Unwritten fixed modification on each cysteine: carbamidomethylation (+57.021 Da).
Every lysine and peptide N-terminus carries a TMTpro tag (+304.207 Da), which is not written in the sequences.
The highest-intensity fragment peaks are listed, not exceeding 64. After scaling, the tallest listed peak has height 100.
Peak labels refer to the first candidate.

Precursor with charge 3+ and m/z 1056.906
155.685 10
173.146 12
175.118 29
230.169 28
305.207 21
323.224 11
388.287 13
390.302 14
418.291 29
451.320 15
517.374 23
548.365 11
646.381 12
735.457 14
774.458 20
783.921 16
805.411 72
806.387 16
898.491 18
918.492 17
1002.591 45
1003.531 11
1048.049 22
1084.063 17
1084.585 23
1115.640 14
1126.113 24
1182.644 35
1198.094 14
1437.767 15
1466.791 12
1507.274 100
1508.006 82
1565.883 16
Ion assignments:
y1	175.12
a1	390.30
b1	418.29
b2	517.37
b4	774.46
y6	805.41
y12++	898.49
y7	918.49
b6	1002.59
y15++	1084.06
b7	1115.64
b14++	1126.11
b15++	1182.64
y10	1565.88
Proposed peptide: LVEQLDIEETEQSKLPQYLER
How sure: 0.90
Also possible: none
Chemical formula: C128[13C]14H232N30[15N]4O46
Bonds covered: 10 of 20
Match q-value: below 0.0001
Organism: Homo sapiens
Stretches of unproven order: E3-Q4, L5-D6, T10-E11, Q12-K14, P16-E20

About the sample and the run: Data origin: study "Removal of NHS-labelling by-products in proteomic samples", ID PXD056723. Species listed for the study: Homo sapiens and Bos taurus. Sample conditions: strain: Expi293; material: cell line tryptic peptides; treatment: Tris quench. Protein digestion was performed with trypsin. Acquisition details: instrument Orbitrap Ascend, fragmentation HCD.